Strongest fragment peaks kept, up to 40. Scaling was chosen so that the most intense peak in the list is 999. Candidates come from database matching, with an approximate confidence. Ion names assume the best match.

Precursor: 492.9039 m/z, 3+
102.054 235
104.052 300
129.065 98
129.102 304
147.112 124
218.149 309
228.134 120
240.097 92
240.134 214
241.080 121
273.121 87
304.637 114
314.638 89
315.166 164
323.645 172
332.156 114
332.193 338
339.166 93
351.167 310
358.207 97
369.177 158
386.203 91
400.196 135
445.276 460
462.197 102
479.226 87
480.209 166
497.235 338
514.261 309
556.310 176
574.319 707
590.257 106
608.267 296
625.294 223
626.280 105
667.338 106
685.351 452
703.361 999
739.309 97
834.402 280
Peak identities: 147.112 -> y1; 218.149 -> y2; 332.193 -> y3; 445.276 -> y4; 574.319 -> y5; 703.361 -> y6; 834.402 -> y7; 129.102 -> y1-H2O; 315.166 -> y3-NH3; 556.310 -> y5-H2O; 685.351 -> y6-H2O; 240.134 -> b2-H2O; 369.177 -> b3-H2O; 497.235 -> b4-H2O; 625.294 -> b5-H2O; 626.280 -> b5-NH3; 102.054 -> a1; 228.134 -> internal LN; 386.203 -> internal KEQ; 514.261 -> internal KEQQ; 104.052 -> imm M
Possible identities:
1) EKEQQMEELNAK (confident)
Elemental formula: C60H101N17O24S; Calculated mass: 1475.6926 Da; Precursor mass error: -1.9 ppm; Precursor neutral mass: 1475.690 Da; Order not fixed by the main ion series: E1-Q5

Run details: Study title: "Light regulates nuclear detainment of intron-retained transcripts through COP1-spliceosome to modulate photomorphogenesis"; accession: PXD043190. Sample species: Arabidopsis thaliana. Peptides were generated by digestion with trypsin. These are HCD spectra acquired on Orbitrap Fusion.